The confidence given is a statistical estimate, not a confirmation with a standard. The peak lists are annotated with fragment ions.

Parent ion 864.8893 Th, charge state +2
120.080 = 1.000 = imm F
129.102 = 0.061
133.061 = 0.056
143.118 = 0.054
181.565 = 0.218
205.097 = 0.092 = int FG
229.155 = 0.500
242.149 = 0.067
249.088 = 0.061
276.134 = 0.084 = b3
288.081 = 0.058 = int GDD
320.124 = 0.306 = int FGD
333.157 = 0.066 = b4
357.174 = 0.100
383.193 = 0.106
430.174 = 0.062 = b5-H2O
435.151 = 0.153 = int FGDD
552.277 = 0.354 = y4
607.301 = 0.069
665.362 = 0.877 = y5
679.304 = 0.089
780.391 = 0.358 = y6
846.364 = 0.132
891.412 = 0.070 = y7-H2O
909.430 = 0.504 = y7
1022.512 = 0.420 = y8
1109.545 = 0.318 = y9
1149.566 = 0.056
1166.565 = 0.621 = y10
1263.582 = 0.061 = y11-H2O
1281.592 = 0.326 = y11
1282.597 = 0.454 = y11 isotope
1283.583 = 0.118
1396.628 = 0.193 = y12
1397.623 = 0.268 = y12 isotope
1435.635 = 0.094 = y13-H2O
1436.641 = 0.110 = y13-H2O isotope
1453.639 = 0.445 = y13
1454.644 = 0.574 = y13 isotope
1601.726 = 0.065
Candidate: GAFGDDGSLEDIRTEF
How sure: high, 99%
Modifications: none | Chemical formula: C74H109N19O29 | Theoretical neutral mass: 1727.7639 Da | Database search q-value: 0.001 | From protein: Hexokinase-1 (HK1, P19367) | Residues: 262-277 | Protein's organism: Homo sapiens | Neutral mass: 1727.764 Da | Residues whose order the peaks leave open: G1-F3, R13-F16

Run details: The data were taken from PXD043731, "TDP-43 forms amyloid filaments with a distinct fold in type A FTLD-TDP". Material from Homo sapiens was analysed. The protein sample was treated with chymotrypsin for digestion. Measured on Orbitrap Eclipse (HCD).